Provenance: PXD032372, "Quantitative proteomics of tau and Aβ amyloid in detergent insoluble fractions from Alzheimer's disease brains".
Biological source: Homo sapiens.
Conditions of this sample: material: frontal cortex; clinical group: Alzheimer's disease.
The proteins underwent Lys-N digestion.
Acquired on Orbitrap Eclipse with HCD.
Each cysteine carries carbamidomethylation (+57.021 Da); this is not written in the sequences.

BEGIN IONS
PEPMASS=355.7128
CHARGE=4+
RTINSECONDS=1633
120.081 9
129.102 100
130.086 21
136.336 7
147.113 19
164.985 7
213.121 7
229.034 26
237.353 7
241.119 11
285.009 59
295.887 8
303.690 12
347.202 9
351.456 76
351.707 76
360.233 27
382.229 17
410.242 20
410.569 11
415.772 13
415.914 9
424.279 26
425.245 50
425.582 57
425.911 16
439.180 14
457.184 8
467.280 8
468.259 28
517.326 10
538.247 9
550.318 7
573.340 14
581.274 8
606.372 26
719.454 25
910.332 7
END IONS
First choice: KEESVKLFRGVK
Conf.: highly likely, 90%
Theoretical neutral mass: 1418.8245 Da; Precursor mass error: -1.7 ppm; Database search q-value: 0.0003; Organism: Homo sapiens
Assigned peaks: 129.102 (y1-H2O); 351.456 (precursor-NH3 4+); 351.707 (precursor-NH3 4+ M+1); 425.582 (b11 3+ M+1); 425.245 (b11 3+); 360.233 (y6 2+); 424.279 (y7 2+); 606.372 (y5); 719.454 (y6); 130.086 (y1-NH3); 147.113 (y1); 573.340 (y10-NH3 2+); 415.772 (y7-NH3 2+); 303.690 (y5 2+); 241.119 (b2-NH3); 517.326 (y9 2+); 120.081 (imm(F)); 550.318 (b9-H2O 2+)